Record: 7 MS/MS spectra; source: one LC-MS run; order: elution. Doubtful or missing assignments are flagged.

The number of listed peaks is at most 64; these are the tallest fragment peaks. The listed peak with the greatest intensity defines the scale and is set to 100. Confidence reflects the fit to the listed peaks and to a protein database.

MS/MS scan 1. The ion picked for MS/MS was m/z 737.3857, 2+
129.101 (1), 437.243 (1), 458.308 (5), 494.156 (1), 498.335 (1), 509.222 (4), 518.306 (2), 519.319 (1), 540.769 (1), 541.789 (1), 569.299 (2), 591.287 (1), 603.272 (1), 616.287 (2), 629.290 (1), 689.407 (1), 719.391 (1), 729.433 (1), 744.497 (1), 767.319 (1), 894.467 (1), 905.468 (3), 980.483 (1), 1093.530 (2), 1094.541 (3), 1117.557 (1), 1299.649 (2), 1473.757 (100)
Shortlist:
1) SLRPDGTKESIDR | 0.90
Calculated mass: 1472.7583 Da | Precursor mass error: -1.0 ppm
Explained peaks: 437.243 = b4-17, 569.299 = b5, 905.468 = y8, 1117.557 = y10, 1299.649 = b12, 1473.757 = precursor

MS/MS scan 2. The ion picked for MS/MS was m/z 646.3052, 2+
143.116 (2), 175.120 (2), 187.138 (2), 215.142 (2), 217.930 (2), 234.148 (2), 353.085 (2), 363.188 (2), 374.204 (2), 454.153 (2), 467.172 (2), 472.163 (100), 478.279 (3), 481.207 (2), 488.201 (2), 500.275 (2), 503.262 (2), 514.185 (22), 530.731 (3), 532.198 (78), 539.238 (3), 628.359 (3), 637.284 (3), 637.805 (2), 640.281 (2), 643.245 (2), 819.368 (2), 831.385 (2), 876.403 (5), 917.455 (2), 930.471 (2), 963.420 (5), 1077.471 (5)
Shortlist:
1) TLNSGGMQEAQR | 0.90
Calculated mass: 1290.5986 Da | Precursor mass error: -2.2 ppm
Explained peaks: 175.120 = y1, 215.142 = b2, 503.262 = y4, 530.731 = y10-17^2, 539.238 = y10^2, 637.805 = precursor-17^2, 819.368 = y7, 876.403 = y8, 963.420 = y9, 1077.471 = y10

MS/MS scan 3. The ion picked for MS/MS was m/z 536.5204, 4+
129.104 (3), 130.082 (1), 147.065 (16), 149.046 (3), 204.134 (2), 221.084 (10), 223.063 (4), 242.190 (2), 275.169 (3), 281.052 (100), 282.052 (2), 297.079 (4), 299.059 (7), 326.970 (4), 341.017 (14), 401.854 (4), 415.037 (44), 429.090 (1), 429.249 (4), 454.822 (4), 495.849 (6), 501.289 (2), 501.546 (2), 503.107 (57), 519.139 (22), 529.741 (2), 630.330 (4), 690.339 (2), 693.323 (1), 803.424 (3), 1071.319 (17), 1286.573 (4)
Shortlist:
1) GGEEHKAYWLDVKEGTPAR | 0.60
Explained peaks: 429.249 = y8^2, 501.289 = y5, 529.741 = b9^2, 630.330 = y6, 693.323 = b12^2, 1286.573 = b11

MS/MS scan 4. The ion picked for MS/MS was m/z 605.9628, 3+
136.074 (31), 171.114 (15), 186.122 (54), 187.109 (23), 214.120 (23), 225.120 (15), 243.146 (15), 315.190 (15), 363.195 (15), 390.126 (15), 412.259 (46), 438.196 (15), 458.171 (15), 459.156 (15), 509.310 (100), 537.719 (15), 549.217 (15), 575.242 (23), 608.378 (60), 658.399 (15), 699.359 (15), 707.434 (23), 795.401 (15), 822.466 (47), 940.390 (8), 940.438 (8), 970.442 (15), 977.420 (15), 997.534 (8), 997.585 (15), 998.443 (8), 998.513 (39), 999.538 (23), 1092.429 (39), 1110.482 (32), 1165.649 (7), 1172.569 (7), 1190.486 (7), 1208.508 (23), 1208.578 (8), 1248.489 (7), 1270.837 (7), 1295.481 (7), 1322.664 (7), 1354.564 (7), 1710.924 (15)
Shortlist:
1) QYDSVDTNADVVPPPAK | 0.90
Calculated mass: 1814.8687 Da | Precursor mass error: -1.1 ppm
Explained peaks: 136.074 = imm(Y), 187.109 = int(SV), 390.126 = b3-17, 412.259 = y4, 509.310 = y5, 575.242 = b5-18, 608.378 = y6, 707.434 = y7, 822.466 = y8, 1092.429 = b10-17, 1190.486 = b11-18, 1208.508 = b11

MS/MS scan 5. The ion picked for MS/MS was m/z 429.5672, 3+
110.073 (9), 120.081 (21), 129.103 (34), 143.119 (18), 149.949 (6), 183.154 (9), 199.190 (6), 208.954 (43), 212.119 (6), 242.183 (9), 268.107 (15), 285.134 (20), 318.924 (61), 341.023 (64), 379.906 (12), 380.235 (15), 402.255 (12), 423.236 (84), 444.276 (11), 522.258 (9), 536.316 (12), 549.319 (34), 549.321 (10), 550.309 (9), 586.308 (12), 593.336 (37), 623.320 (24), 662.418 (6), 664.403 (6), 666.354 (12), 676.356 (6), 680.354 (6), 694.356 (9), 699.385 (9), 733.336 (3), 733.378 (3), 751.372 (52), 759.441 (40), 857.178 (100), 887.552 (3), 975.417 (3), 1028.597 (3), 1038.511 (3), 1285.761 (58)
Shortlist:
1) GLHVDTAGIFTR | 0.90
Calculated mass: 1285.6779 Da | Precursor mass error: +1.5 ppm
Explained peaks: 110.073 = imm(H), 120.081 = imm(F), 143.119 = a2, 212.119 = y3^2, 423.236 = y3, 522.258 = b5, 536.316 = y4, 593.336 = y5, 623.320 = b6, 666.354 = a7, 694.356 = b7, 751.372 = b8

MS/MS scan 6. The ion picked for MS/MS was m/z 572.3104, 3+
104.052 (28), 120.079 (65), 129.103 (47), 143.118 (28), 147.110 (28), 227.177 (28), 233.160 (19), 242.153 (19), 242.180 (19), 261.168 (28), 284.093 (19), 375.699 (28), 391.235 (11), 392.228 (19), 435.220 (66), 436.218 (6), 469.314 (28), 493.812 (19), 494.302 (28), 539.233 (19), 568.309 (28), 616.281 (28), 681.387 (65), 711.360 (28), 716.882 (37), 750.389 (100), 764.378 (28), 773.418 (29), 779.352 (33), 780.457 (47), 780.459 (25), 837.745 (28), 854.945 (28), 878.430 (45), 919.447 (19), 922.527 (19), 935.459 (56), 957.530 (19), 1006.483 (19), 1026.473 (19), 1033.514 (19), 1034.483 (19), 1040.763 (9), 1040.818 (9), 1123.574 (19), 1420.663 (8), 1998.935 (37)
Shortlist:
1) LKNPDLVNAPDFPFK | 0.90
Calculated mass: 1713.9090 Da | Precursor mass error: +0.2 ppm
Explained peaks: 120.079 = imm(F), 129.103 = y1-18, 375.699 = y6^2, 391.235 = y3, 568.309 = b5, 681.387 = b6, 750.389 = y6, 780.459 = b7, 935.459 = y8

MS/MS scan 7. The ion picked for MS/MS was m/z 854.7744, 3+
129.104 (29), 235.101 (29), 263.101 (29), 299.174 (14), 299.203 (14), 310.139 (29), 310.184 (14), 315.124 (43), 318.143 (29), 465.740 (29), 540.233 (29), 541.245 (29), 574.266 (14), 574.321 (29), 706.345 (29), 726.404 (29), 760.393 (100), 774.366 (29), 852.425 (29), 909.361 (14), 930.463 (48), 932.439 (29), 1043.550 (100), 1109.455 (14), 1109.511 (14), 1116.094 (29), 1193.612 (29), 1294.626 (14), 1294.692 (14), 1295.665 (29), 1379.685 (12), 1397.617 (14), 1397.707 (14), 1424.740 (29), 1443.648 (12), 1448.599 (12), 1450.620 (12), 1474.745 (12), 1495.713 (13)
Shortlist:
1) TC[+57.0215]KADVVVGLPQGVDEQLIETYK | 0.60
Explained peaks: 465.740 = b9^2, 760.393 = y13^2, 774.366 = b7, 930.463 = b9, 1043.550 = b10, 1294.626 = y11, 1424.740 = b14

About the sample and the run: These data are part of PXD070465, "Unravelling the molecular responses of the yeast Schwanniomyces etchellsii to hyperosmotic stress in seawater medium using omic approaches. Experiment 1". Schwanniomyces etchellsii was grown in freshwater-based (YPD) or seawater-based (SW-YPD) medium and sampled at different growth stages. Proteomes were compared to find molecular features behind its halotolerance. Sample conditions: organism: Schwanniomyces etchellsii; strain: CECT 11406; material: yeast cells. The protein sample was treated with trypsin for digestion. What were the spectra measured on? TripleTOF 6600+.